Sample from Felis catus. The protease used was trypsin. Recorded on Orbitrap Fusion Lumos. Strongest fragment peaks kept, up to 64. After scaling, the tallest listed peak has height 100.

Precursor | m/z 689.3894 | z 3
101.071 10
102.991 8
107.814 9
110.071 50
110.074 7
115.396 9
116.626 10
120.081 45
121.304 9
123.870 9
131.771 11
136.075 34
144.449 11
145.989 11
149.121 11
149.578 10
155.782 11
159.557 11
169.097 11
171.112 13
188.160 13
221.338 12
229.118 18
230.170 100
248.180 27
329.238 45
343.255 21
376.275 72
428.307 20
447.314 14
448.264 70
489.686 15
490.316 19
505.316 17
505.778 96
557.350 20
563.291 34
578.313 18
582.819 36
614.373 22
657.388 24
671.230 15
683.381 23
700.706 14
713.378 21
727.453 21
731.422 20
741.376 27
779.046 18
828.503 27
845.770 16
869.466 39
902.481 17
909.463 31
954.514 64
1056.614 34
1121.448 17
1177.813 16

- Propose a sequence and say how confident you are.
  (+229.16)-VVEGLTIN(+0.98)DFSREK(+229.16)
Probability correct: 0.99
Alternatives: none found

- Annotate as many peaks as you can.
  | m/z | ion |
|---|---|
| 230.170 | tag ion |
| 505.778 | y6^2 |
| 376.275 | y1 |
| 448.264 | y5^2 |
| 120.081 | immonium F |
| 329.238 | b1 |
| 869.466 | y13^2 |
| 563.291 | y7^2 |
| 1056.614 | b8 |
| 828.503 | b6 |
| 683.381 | precursor-H2O^3 |
| 614.373 | b4 |
| 727.453 | b5 |
| 557.350 | b3 |
| 731.422 | y4-NH3 |
| 428.307 | b2 |
| 229.118 | int. VE |
| 505.316 | y2 |
| 171.112 | int. GL |